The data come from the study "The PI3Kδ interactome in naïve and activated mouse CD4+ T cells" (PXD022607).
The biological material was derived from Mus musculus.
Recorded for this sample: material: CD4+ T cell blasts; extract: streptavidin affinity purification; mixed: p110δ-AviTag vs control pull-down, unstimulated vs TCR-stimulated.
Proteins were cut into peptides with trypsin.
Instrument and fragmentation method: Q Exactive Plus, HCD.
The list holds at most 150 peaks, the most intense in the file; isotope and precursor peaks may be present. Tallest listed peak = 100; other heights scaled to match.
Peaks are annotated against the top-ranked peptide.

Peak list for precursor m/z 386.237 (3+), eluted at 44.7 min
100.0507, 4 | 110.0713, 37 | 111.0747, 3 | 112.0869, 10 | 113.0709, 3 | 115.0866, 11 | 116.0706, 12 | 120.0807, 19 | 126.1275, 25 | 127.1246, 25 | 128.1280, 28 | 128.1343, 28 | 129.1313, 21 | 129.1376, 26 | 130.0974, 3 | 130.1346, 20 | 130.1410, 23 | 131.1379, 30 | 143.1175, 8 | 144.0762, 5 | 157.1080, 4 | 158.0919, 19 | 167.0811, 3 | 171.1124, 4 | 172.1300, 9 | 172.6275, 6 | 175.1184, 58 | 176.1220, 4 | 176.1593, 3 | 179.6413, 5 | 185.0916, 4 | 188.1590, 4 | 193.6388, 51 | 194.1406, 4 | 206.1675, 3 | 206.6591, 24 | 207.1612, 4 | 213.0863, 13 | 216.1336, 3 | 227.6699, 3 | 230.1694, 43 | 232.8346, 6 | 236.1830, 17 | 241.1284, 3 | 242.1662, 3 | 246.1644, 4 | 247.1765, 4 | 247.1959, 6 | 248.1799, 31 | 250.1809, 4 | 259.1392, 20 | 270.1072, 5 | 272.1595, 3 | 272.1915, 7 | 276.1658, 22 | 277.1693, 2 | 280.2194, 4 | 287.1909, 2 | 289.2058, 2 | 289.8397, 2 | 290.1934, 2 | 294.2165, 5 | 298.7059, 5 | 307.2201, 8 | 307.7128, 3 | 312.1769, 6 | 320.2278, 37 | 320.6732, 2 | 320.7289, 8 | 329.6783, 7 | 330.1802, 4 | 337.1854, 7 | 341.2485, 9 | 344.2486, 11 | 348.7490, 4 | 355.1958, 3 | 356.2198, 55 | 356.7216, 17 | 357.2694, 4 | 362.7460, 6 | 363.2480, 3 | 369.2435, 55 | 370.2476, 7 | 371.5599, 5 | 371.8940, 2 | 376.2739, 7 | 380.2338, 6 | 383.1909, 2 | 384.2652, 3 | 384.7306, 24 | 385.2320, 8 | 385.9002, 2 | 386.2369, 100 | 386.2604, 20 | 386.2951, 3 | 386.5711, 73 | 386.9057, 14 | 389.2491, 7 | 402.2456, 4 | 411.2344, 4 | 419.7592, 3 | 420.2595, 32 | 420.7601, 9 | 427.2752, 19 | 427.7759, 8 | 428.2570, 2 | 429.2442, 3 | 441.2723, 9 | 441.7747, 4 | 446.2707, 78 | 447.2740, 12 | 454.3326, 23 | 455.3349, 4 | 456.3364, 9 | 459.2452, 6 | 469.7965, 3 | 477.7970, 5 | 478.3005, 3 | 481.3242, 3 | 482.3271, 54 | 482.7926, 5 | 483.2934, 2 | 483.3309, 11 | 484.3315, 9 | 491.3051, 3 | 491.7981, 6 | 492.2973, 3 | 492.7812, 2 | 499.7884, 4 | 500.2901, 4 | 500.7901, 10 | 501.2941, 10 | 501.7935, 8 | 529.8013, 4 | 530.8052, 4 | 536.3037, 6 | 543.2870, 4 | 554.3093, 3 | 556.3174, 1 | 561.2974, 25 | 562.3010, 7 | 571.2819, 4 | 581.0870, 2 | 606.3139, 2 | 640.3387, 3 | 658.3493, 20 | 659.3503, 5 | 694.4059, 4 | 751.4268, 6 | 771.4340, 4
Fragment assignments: imm. R-NH3 = 112.0869; tag reporter = 126.1275; tag reporter = 127.1246; tag reporter = 128.1280; tag reporter = 128.1343; tag reporter = 129.1313; tag reporter = 129.1376; tag reporter = 130.1346; tag reporter = 130.1410; tag reporter = 131.1379; internal GL-CO = 143.1175; y_1-H2O = 157.1080; y_1-NH3 = 158.0919; internal GL = 171.1124; y_1 = 175.1184; y_1 M+1 = 176.1220; internal PD-CO = 185.0916; b_1^2 = 193.6388; b_1^2 M+1 = 194.1406; internal PD = 213.0863; whole tag = 230.1694; b_2^2 = 250.1809; y_2-NH3 = 259.1392; internal PDG = 270.1072; internal GLT = 272.1595; y_2 = 276.1658; y_2 M+1 = 277.1693; b_3-NH3^2 = 290.1934; b_3^2 = 298.7059; y_6-H2O^2 = 320.6732; y_6^2 = 329.6783; y_6^2 M+1 = 330.1802; b_4^2 = 356.2198; b_4^2 M+1 = 356.7216; precursor-H2O^3 = 380.2338; internal LPDG = 383.1909; precursor^3 = 386.2369; precursor^3 M+1 = 386.5711; precursor^3 M+2 = 386.9057; y_3 = 389.2491; y_4-H2O = 428.2570; y_4-NH3 = 429.2442; b_6^2 = 441.2723; b_6^2 M+1 = 441.7747; y_4 = 446.2707; y_4 M+1 = 447.2740; b_2-NH3 = 482.3271; b_7-H2O^2 = 482.7926; b_7-H2O^2 M+1 = 483.2934; b_2-NH3 M+1 = 483.3309; b_7^2 = 491.7981; b_7^2 M+1 = 492.2973; y_5-H2O = 543.2870; y_5 = 561.2974; y_5 M+1 = 562.3010; y_6-H2O = 640.3387; y_6 = 658.3493; y_6 M+1 = 659.3503; b_4-NH3 = 694.4059; b_5-NH3 = 751.4268; y_7 = 771.4340
Peptide: [TMT6plex]-RLPDGLTR
ID confidence: 99%
PTMs: a TMT 6/10/11-plex tag on the N-terminus | Chemical formula: C47[13C]4H90N15[15N]O14 | Calculated monoisotopic mass: 1155.6927 Da | Explained intensity: 60% | Backbone bonds with an ion: 7 of 7 | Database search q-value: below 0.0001 | Protein: DNA replication licensing factor MCM5 (Mcm5, P49718) | Order taken from the database: none